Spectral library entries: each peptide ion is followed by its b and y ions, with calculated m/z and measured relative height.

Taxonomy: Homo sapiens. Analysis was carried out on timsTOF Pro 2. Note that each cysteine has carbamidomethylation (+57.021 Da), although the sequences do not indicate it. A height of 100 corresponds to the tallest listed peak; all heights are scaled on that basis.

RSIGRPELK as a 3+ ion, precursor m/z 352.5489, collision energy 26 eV
<pre>
244.140=57 (b2)
260.197=84 (y2)
285.677=100 (b5^2)
398.725=49 (b7^2)
414.246=100 (b4)
486.292=59 (y4)
667.400=41 (b6)
699.415=12 (y6)
796.442=32 (b7)
</pre>

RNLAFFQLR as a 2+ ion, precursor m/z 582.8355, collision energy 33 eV
<pre>
384.235=28 (b3)
455.272=62 (b4)
563.330=62 (y4)
602.341=56 (b5)
710.398=100 (y5)
749.409=88 (b6)
781.436=26 (y6)
877.468=28 (b7)
894.520=52 (y7)
990.552=22 (b8)
1008.562=44 (y8)
</pre>

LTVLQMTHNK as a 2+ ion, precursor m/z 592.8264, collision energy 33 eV
<pre>
215.139=65 (b2)
261.156=31 (y2)
314.207=8 (b3)
398.215=48 (y3)
427.292=16 (b4)
499.262=30 (y4)
555.350=7 (b5)
630.303=67 (y5)
758.361=100 (y6)
871.445=30 (y7)
970.514=29 (y8)
1038.540=14 (b9)
1071.562=59 (y9)
</pre>

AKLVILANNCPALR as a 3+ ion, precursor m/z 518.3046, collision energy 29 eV
<pre>
200.139=9 (b2)
288.203=8 (y2)
313.223=13 (b3)
359.240=34 (y3)
365.687=7 (y6^2)
412.292=15 (b4)
456.293=100 (y4)
458.227=11 (y8^2)
469.295=6 (b9^2)
525.376=25 (b5)
616.324=30 (y5)
638.460=17 (b6)
709.497=17 (b7)
730.366=27 (y6)
823.540=4 (b8)
844.409=13 (y7)
915.447=16 (y8)
937.583=6 (b9)
1028.531=3 (y9)
1141.615=9 (y10)
</pre>

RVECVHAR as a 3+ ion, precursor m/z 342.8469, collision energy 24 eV
<pre>
246.156=60 (y2)
256.177=39 (b2)
383.215=100 (y3)
385.219=72 (b3)
482.283=39 (y4)
545.250=77 (b4)
642.314=98 (y5)
771.357=18 (y6)
870.425=40 (y7)
</pre>

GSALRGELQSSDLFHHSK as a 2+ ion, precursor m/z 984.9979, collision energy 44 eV
<pre>
371.204=100 (y3)
485.283=51 (b5)
508.263=40 (y4)
655.331=16 (y5)
671.347=35 (b7)
768.415=17 (y6)
784.431=90 (b8)
912.490=41 (b9)
1057.506=54 (y9)
1201.581=16 (b12)
1461.733=17 (b14)
1598.792=41 (b15)
</pre>

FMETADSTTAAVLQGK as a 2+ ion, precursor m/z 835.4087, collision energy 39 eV
<pre>
279.116=20 (b2)
332.193=62 (y3)
408.159=20 (b3)
445.277=100 (y4)
509.206=10 (b4)
544.345=23 (y5)
580.244=19 (b5)
615.382=50 (y6)
686.420=30 (y7)
695.271=18 (b6)
787.467=18 (y8)
888.515=53 (y9)
975.547=24 (y10)
984.398=17 (b9)
1090.574=29 (y11)
1126.472=18 (b11)
1161.611=28 (y12)
1262.659=70 (y13)
1391.701=33 (y14)
</pre>